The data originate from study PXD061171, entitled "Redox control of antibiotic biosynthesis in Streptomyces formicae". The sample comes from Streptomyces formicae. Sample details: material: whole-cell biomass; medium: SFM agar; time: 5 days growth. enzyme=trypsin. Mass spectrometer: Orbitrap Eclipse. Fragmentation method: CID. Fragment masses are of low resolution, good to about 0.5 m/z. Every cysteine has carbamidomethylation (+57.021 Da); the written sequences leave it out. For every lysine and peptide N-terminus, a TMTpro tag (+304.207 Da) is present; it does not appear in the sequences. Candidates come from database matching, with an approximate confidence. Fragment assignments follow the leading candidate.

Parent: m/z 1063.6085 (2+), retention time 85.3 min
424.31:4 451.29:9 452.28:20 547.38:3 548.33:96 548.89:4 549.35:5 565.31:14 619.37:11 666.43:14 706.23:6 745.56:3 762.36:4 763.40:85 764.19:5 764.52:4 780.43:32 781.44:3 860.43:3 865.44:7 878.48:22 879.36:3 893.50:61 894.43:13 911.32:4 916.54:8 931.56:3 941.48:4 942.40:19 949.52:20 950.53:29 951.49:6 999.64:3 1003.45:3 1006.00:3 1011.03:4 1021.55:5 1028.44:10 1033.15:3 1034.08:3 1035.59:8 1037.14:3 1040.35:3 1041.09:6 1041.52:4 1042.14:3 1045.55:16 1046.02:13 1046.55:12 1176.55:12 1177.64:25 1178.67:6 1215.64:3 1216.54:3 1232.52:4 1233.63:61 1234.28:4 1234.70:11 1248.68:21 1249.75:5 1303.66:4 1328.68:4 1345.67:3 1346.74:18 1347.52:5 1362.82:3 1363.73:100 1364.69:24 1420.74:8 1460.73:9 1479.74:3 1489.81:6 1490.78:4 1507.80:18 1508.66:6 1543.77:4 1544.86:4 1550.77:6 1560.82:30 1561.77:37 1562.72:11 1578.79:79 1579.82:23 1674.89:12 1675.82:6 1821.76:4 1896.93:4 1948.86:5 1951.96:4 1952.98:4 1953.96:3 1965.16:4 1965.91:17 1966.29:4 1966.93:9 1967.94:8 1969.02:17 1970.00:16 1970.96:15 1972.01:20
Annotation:
- 451.29: y1+ +K
- 548.33: y2+ +P
- 619.37: y3+ +A
- 763.40: y5+ +GS
- 878.48: y6+ +D
- 949.52: y7+ +A
- 1176.55: y9+ +LN
- 1233.63: y10+ +G
- 1346.74: y11+ +I
- 1460.73: y12+ +N
- 1561.77: y13+ +T
- 1674.89: y14+ +L
- 452.28: b1+ +F
- 565.31: b2+ +L
- 666.43: b3+ +T
- 780.43: b4+ +N
- 893.50: b5+ +I
- 950.53: b6+ +G
- 1177.64: b8+ +LN
- 1248.68: b9+ +A
- 1363.73: b10+ +D
- 1420.74: b11+ +G
- 1507.80: b12+ +S
- 1578.79: b13+ +A
- 1675.82: b14+ +P
- 860.43: y6-H2O+
- 931.56: y7-H2O+
- 1215.64: y10-H2O+
- 1328.68: y11-H2O+
- 1543.77: y13-H2O+
- 547.38: b2-H2O+
- 762.36: b4-H2O+
- 1345.67: b10-H2O+
- 1489.81: b12-H2O+
- 1560.82: b13-H2O+
- 424.31: a1+
- 865.44: a5+
- 1035.59: a7+
- 1479.74: a12+
- 1045.55: y8-H2O+ or b7-H2O+
- 879.36: y6+ iso1
- 894.43: b5+ iso1
- 951.49: b6+ iso1
- 1178.67: b8+ iso1
- 1249.75: b9+ iso1
- 1364.69: b10+ iso1
- 1508.66: b12+ iso1
- 1562.72: y13+ iso1
- 1579.82: b13+ iso1
Matches: {"FLTNIGLNADGSAPK": 0.99}
Theoretical neutral mass: 2125.2028 Da
Bond coverage: 13 of 14
Protein match: Membrane protein (KY5_3837, A0A291QBM4)
Residues: 166-180
Organism: Streptomyces formicae
Stretches of unproven order: L7-N8